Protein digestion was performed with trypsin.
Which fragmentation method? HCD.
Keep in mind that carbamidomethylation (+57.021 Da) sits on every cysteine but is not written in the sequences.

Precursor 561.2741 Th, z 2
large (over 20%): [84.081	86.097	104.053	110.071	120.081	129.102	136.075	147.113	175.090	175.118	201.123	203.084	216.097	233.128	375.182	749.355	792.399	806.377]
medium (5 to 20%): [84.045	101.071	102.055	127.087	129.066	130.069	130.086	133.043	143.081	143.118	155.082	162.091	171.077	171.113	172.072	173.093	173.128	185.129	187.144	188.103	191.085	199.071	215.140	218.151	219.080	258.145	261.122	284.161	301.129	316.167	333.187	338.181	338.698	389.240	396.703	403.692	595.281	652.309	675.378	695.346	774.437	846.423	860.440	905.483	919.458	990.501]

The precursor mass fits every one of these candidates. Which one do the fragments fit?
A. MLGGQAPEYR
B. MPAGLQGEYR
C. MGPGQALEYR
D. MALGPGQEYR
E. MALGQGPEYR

MALGPGQEYR, option D.

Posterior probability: 99%
Peak assignments:
84.045,Imm-E-H2O
86.097,Imm-L/I
101.071,Imm-Q
102.055,Imm-E
104.053,Imm-M
136.075,Imm-Y
175.090,a2
175.118,y1
203.084,b2
316.167,b3
338.181,y2
375.182,y6²⁺
403.692,y7²⁺
595.281,y4
652.309,y5
749.355,y6
806.377,y7
919.458,y8
990.501,y9